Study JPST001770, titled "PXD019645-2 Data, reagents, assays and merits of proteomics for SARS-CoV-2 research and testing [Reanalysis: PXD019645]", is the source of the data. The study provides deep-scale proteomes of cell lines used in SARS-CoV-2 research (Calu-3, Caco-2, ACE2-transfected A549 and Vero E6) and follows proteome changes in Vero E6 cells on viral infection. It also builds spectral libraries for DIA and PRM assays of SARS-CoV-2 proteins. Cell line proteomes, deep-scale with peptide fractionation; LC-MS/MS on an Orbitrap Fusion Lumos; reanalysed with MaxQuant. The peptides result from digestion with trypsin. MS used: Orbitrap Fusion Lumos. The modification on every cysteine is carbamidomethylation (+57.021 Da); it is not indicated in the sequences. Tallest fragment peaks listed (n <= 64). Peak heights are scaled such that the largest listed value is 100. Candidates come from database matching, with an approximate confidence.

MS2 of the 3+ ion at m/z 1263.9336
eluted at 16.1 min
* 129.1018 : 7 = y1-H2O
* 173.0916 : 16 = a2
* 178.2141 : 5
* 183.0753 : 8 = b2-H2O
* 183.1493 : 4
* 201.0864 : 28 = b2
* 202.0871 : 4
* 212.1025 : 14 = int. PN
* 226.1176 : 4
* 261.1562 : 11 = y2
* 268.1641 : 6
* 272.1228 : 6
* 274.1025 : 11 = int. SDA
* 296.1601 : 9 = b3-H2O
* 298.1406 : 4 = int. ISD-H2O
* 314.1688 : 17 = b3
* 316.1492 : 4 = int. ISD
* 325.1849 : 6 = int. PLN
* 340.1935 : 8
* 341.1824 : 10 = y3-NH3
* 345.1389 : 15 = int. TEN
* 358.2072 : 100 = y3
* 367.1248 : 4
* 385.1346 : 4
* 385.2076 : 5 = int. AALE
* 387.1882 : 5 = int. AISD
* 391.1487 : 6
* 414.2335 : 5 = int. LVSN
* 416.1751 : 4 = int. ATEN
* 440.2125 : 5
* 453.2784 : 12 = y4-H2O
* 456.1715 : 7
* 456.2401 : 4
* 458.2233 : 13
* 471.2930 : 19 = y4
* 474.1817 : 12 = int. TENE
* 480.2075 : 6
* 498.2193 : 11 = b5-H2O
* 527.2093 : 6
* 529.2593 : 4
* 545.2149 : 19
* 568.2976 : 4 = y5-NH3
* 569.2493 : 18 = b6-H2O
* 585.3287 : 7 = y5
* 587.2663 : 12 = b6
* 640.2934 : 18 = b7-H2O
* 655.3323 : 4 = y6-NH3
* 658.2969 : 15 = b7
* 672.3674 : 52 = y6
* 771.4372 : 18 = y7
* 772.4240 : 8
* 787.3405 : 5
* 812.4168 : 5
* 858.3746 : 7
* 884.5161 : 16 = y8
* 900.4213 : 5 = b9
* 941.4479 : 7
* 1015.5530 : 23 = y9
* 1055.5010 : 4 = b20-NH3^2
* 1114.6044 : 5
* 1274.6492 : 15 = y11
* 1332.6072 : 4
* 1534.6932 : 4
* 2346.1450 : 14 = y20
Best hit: EAISDAALEATENEPLNKETEEMCVMLVSNLPNK [90%]
Molecular formula: C158H261N41O60S3
Monoisotopic mass: 3788.7795 Da
Bonds covered: 15 of 33
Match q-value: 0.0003
Measured neutral mass: 3788.779 Da
Order not fixed by the main ion series: E1-A2, S4-A6, L8-E9, A10-E14, P15-M23, C24-V25, N33-K34